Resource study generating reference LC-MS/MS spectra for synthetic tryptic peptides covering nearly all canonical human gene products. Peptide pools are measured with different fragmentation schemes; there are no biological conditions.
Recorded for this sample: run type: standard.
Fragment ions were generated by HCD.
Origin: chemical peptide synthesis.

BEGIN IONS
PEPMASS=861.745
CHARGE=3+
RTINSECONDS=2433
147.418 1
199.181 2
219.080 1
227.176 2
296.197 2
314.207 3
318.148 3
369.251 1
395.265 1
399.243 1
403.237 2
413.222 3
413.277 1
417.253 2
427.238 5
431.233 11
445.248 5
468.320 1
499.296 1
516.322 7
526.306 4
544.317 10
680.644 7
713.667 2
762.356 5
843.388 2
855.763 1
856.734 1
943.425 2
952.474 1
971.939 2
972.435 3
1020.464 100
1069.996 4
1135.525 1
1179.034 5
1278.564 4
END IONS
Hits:
- LLSMVPGPARPPGSC[+57.0215]WDPTQC[+57.0215]TR: 0.90
Modified residues: carbamidomethylation on C15 and carbamidomethylation on C21
Molecular formula: C110H175N33O33S3
Intensity explained: 86%
Measured neutral mass: 2582.213 Da
Explained peaks: a(2) 199.181; internal SM 219.080; b(2) 227.176; b(3)-H2O 296.197; b(3) 314.207; internal SMV 318.148; a(4) 417.253; b(4)-H2O 427.238; internal LSMV 431.233; b(4) 445.248; a(5) 516.322; b(5)-H2O 526.306; b(5) 544.317; y(6) 762.356; y(16)^2+ 943.425; y(17)^2+ 971.939; y(17)^2+ isotope 972.435; y(18)^2+ 1020.464; y(19)^2+ 1069.996; y(20)^2+ 1135.525; y(21)^2+ 1179.034